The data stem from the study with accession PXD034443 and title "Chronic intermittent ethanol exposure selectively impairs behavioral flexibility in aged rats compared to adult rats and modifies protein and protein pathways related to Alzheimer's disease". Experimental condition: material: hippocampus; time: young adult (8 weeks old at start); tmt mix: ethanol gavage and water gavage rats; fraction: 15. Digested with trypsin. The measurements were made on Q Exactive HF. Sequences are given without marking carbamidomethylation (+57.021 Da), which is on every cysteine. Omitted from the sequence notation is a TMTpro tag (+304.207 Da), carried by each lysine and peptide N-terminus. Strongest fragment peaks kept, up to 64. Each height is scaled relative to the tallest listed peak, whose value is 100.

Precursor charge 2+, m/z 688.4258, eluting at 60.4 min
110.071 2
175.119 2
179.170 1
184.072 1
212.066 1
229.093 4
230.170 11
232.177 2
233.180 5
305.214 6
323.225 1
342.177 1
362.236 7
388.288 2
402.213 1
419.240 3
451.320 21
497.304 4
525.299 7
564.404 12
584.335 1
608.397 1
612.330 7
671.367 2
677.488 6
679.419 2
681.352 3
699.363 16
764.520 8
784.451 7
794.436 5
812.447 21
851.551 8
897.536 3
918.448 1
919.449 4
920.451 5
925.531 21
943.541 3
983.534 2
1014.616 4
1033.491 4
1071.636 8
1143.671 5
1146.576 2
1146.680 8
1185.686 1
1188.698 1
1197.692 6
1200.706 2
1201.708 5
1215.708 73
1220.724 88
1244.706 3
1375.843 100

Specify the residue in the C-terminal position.
K = lysine.

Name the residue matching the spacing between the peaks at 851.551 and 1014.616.
A residue mass of 163.063, that of tyrosine (Y), matches the observed gap of 163.065.

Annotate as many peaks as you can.
p: 1375.843
b5: 812.447
y1: 451.320
b6: 925.531
b4: 699.363
y2: 564.404
y5: 851.551
y4: 764.520
b3: 612.330
b1: 362.236
a5: 784.451
b2: 525.299
y3: 677.488
cleaved tag: 305.214
b5-H2O: 794.436
a2: 497.304
y6: 1014.616
b4-H2O: 681.352
a6: 897.536
p-H2O 2+: 679.419
a4: 671.367
a3: 584.335

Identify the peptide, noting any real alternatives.
GYSSLLK - confident

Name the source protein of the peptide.
Probable ATP-dependent RNA helicase DDX5 (Ddx5, A0A8I6G4Y3), residues 519 to 525.